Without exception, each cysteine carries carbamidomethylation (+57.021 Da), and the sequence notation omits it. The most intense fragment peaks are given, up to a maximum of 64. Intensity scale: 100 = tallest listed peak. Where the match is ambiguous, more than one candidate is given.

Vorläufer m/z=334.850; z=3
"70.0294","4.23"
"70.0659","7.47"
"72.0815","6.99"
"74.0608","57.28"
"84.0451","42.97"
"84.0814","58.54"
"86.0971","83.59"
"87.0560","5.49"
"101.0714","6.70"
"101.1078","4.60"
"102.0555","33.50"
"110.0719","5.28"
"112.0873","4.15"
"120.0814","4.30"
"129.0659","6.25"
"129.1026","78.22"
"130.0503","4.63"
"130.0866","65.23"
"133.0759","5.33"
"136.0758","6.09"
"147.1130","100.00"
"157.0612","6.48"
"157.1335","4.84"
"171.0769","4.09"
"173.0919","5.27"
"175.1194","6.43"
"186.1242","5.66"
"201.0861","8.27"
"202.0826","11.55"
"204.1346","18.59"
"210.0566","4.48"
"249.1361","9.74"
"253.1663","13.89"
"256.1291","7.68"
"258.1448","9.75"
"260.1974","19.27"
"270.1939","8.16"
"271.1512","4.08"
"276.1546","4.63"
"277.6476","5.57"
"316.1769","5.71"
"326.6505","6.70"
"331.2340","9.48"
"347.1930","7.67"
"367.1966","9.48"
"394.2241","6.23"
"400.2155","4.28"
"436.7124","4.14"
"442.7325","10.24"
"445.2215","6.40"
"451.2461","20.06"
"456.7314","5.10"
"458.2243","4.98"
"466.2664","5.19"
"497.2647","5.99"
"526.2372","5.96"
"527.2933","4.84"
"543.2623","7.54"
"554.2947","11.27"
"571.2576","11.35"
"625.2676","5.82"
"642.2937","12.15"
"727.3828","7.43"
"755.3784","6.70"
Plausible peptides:
1. TNRGNEALK [secure, 99%]
Calculated mass: 1001.5254 Da; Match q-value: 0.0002; Source protein: Large ribosomal subunit protein uL13 (rpl-13A, Q27389); Observed mass: 1001.528 Da; Stretches of unproven order: G4-N5
Fragment annotation:
74.0608 → y1++
84.0451 → immonium E-H2O
84.0814 → immonium K-NH3
86.0971 → immonium L/I
87.0560 → immonium N
101.1078 → immonium K
102.0555 → immonium E
112.0873 → immonium R-NH3
129.1026 → y1-H2O
130.0866 → y1-NH3
147.1130 → y1
173.0919 → EA-CO internal
201.0861 → EA internal
260.1974 → y2
271.1512 → NR internal
316.1769 → y6++
331.2340 → y3
394.2241 → y7++
442.7325 → y8-NH3++
451.2461 → y8++
526.2372 → b5-NH3
543.2623 → b5

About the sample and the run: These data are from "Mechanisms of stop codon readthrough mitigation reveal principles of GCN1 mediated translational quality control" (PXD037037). Species in the dataset: Caenorhabditis elegans and Homo sapiens. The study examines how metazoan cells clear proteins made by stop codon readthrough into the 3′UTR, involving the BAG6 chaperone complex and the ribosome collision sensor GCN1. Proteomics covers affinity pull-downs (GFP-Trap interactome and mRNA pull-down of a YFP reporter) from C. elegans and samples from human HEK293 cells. Digestion was done with trypsin. Setup: Q Exactive HF, HCD.